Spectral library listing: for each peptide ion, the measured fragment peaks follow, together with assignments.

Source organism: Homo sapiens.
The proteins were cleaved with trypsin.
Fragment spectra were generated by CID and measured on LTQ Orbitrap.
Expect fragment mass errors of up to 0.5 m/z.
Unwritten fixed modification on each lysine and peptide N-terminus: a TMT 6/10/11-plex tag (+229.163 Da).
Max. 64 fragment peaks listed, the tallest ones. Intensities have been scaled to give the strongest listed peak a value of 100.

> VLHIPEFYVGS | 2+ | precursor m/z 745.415
311.08, 1; 374.09, 4; 425.21, 1 = y4; 442.35, 1; 459.77, 4 = b6++
509.24, 2; 519.40, 5; 533.35, 23 = b7++; 534.95, 1; 537.39, 6
572.38, 2; 579.30, 11 = b3; 580.58, 1; 600.93, 22; 608.21, 2
614.17, 2; 614.91, 89 = b8++; 618.06, 1; 636.22, 7; 650.41, 19
655.40, 1; 663.35, 1; 664.42, 83 = b9++ or a4; 678.78, 1; 691.38, 1
692.73, 100 = b4 or b10++; 727.43, 4; 730.76, 1; 736.46, 13 = precursor-H2O++; 780.21, 2 = y7-H2O
798.32, 22 = y7; 799.44, 4 = y7 isotope; 911.45, 3 = y8; 918.44, 5 = b6; 919.30, 1 = b6 isotope
1065.75, 7 = b7; 1228.65, 3 = b8
Match confidence: 99%

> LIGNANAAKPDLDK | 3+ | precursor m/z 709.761
230.07, 16; 315.24, 3 = a1; 343.21, 10 = b1; 344.33, 3; 376.18, 34 = y1
377.26, 7 = y1 isotope; 456.22, 8 = b2; 457.25, 3 = b2 isotope; 491.08, 3; 513.16, 3
530.02, 3; 587.11, 5; 587.82, 6; 604.36, 31 = y3; 605.26, 13 = y3 isotope
623.08, 8 = y7++; 627.27, 4 = b4; 633.83, 3; 642.56, 15; 644.41, 5
656.69, 100 = b9++; 658.30, 12 = y8++; 677.17, 6; 685.55, 4; 694.07, 5
698.40, 9 = b5; 700.66, 3; 704.11, 22 = precursor-H2O+++; 705.19, 3; 750.93, 3 = y10++
753.97, 4; 762.60, 62 = b11++; 763.40, 17; 764.14, 6; 788.15, 5
808.45, 4; 812.43, 4 = b6; 816.41, 36 = y5; 817.39, 23 = y5 isotope; 818.85, 4
836.53, 15 = y12++; 837.32, 6; 856.21, 3; 876.39, 22 = b13++; 877.22, 41
883.37, 5; 884.21, 4; 885.67, 4; 887.24, 4; 892.84, 9 = y13++
893.62, 24; 894.44, 5; 917.21, 3; 949.67, 9; 950.41, 3
954.46, 7 = b8; 955.30, 5 = b8 isotope; 971.37, 3; 976.28, 4; 977.32, 14
985.38, 52; 986.27, 58; 987.64, 4; 1154.68, 3
Match confidence: 99%

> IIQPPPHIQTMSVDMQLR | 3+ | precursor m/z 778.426
322.37, 4; 332.08, 5; 343.09, 5 = b1; 400.96, 6; 456.31, 12 = b2
492.83, 59; 506.18, 5; 506.84, 100 = b7++; 507.59, 4; 547.41, 26 = y4
548.49, 5 = y4 isotope; 549.51, 5; 555.27, 5; 556.23, 4; 563.24, 13 = b8++
584.34, 66 = b3; 618.70, 5; 627.40, 20 = b9++; 628.03, 8; 655.95, 5
662.17, 11 = y5; 668.94, 20 = b10-H2O++; 670.15, 5; 677.69, 9 = b10++; 696.18, 5
714.32, 3; 734.43, 17 = b11-H2O++; 743.33, 29 = b11++ or y6-H2O; 751.74, 6; 753.14, 4
764.51, 7; 769.01, 7; 827.29, 12 = y14++ or b13-H2O++; 828.27, 4; 848.53, 28 = y7
863.27, 3; 866.65, 4; 875.25, 15 = y15++ or b6; 875.98, 21; 893.71, 9
894.38, 22 = b14++; 931.63, 11; 968.05, 7; 979.21, 4; 980.05, 9
981.40, 5; 986.02, 3; 995.66, 5; 1012.78, 5; 1016.22, 3
1023.53, 11 = b16++; 1070.73, 3; 1080.45, 41 = y9; 1081.62, 9 = y9 isotope; 1088.44, 16
1089.10, 4; 1190.47, 10 = y10-H2O; 1191.54, 6; 1208.62, 29 = y10; 1209.63, 9 = y10 isotope
1321.56, 28 = y11; 1322.75, 10 = y11 isotope; 1334.59, 5; 1459.64, 4
Match confidence: 99%

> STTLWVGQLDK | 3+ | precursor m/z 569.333
285.10, 3; 299.13, 1; 357.79, 2; 366.70, 3 = y4++; 376.08, 6 = y1
376.73, 1; 377.43, 2; 386.73, 3; 395.14, 4 = y5++; 400.69, 1
409.66, 4 = b5++; 445.00, 5; 459.29, 33 = b6++; 460.53, 1; 472.98, 2
487.83, 8 = b7++; 490.34, 3; 491.39, 57 = y2; 493.19, 1; 509.15, 1
537.66, 2 = y7++; 538.71, 1; 547.20, 2; 551.93, 13 = b8++; 554.63, 1
557.41, 2; 558.37, 1; 560.48, 3; 563.21, 5; 599.60, 2
604.29, 10 = y3; 605.30, 3 = y3 isotope; 608.41, 100 = b9++; 609.25, 7; 610.51, 1
632.25, 3 = b4; 634.56, 1; 665.92, 3 = b10++; 732.22, 2; 789.42, 7 = y5
790.55, 2 = y5 isotope; 818.38, 8 = b5; 819.39, 3 = b5 isotope; 917.47, 8 = b6; 918.49, 3 = b6 isotope
974.25, 3; 1102.45, 2 = b8
Match confidence: 99%